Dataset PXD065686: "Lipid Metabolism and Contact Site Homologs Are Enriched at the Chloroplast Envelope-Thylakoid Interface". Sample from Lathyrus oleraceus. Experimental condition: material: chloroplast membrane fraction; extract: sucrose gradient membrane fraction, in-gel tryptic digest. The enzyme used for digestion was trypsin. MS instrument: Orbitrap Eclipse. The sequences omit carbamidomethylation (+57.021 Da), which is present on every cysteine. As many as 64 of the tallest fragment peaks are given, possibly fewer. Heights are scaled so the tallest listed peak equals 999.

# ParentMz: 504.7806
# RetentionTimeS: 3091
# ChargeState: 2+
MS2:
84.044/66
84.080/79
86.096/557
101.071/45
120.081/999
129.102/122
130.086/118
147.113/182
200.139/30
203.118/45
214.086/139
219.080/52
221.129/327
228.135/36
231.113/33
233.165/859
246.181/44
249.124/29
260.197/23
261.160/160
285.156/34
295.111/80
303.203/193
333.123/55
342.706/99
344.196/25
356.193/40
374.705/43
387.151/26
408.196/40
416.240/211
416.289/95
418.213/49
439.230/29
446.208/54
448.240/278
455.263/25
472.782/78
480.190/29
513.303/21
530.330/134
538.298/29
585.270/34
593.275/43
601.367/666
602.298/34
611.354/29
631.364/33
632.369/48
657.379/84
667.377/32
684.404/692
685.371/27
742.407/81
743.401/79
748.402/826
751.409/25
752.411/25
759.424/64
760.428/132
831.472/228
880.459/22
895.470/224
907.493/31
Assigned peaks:
| m/z | ion |
|---|---|
| 147.11 | y1 +K |
| 246.18 | y2 +V |
| 303.20 | y3 +G |
| 416.29 | y4 +I |
| 530.33 | y5 +N |
| 601.37 | y6 +A |
| 748.40 | y7 +M[Oxidation] |
| 374.71 | y7(2+) |
| 895.47 | y8 +F |
| 448.24 | y8(2+) |
| 261.16 | b2 +LF |
| 408.20 | b3 +M[Oxidation] |
| 593.28 | b5 +AN |
| 129.10 | y1-H2O |
| 130.09 | y1-NH3 |
| 513.30 | y5-NH3 |
| 684.40 | y7-CH4SO |
| 342.71 | y7-CH4SO(2+) |
| 831.47 | y8-CH4SO |
| 416.24 | y8-CH4SO(2+) |
| 344.20 | b3-CH4SO |
| 233.17 | a2 |
| 472.78 | precursor-CH4SO(2+) |
| 200.14 | int(NI-CO) |
| 219.08 | int(M[Oxidation]A) |
| 228.14 | int(NI) |
| 285.16 | int(NIG) |
| 295.11 | int(FM[Oxidation]) |
| 333.12 | int(M[Oxidation]AN) |
| 356.19 | int(ANIG) |
| 446.21 | int(M[Oxidation]ANI) |
| 480.19 | int(FM[Oxidation]AN) |
| 84.08 | K-NH3 immonium |
| 86.10 | L/I immonium |
| 120.08 | F immonium |
Putative IDs:
#1 LFM[Oxidation]ANIGVK, probability 0.99
Modified residues: oxidation on M3
Formula: C46H77N11O12S
Error: -0.7 ppm
Explained intensity: 82%
Cleavages seen: 8 of 8
Protein: Uncharacterized protein (KIW84_057006, A0A9D5AHJ7)
Position in protein: 113-121
Order taken from the database: none